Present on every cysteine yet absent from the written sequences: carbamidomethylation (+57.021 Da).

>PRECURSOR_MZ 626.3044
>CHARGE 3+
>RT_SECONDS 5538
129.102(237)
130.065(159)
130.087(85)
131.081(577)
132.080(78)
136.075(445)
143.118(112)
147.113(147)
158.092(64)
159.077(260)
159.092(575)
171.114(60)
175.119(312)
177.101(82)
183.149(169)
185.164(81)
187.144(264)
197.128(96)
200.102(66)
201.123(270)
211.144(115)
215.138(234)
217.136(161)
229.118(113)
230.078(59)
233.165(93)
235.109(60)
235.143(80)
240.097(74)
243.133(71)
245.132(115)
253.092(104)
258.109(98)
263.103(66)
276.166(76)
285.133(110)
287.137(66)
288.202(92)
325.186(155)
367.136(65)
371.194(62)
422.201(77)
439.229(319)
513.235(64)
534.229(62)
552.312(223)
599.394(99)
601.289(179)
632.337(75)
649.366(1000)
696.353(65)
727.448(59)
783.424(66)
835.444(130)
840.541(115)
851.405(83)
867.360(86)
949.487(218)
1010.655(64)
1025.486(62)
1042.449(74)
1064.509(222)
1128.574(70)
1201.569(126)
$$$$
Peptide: SAQELFHDNWPIYTR
Estimated confidence: firm, 99%
Modified residues: none
Chemical formula: C86H121N23O25
Calculated monoisotopic mass: 1875.8904 Da
Error: +0.5 ppm
Bond coverage: 11 of 14
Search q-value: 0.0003
Precursor neutral mass: 1875.891 Da
Ions assigned:
ion	m/z
y(1)	175.12
y(2)	276.17
y(3)	439.23
y(4)	552.31
y(5)	649.37
y(5) 2+	325.19
y(6)	835.44
y(7)	949.49
y(8)	1064.51
y(9)	1201.57
y(9) 2+	601.29
b(2)	159.08
b(3)	287.14
b(9)	1042.45
y(1)-NH3	158.09
y(3)-NH3	422.20
y(5)-NH3	632.34
y(13)-NH3 2+	851.41
a(2)	131.08
internal PI-CO	183.15
internal AQ	200.10
internal PI	211.14
internal EL-CO	215.14
internal DN	230.08
internal QE-H2O	240.10
internal EL	243.13
internal HD	253.09
internal QE	258.11
internal FH	285.13
internal HDN	367.14
internal QEL	371.19
Imm-Y	136.08
Imm-W	159.09

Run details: The sample: organism: human gut metagenome; material: feces. Cleaved with trypsin. Instrument: Q Exactive HF.